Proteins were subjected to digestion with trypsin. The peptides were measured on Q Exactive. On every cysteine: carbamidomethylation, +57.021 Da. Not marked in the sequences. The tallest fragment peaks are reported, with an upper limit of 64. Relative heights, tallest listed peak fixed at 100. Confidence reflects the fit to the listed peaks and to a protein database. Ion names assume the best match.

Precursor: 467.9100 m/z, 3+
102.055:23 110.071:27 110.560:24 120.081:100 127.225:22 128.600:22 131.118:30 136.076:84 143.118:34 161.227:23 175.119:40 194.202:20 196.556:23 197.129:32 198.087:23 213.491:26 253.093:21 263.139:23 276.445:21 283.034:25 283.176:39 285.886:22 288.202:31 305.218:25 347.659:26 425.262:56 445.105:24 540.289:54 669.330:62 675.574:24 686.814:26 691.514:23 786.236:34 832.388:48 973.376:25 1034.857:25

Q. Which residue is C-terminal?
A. That is arginine (R).

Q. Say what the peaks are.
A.
* 175.119 = y1
* 288.202 = y2
* 425.262 = y3
* 540.289 = y4
* 669.330 = y5
* 832.388 = y6
* 198.087 = b3-H2O
* 102.055 = E immonium
* 110.071 = H immonium
* 136.076 = Y immonium

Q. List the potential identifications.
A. GGTLIQYEDHLR [99%]

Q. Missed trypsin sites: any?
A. None were missed.

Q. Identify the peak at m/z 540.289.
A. The ion y4 gives the peak at m/z 540.289; it corresponds to the last 4 residues (DHLR), charge 1+.

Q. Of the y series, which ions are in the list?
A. y1, y2, y3, y4, y5 and y6.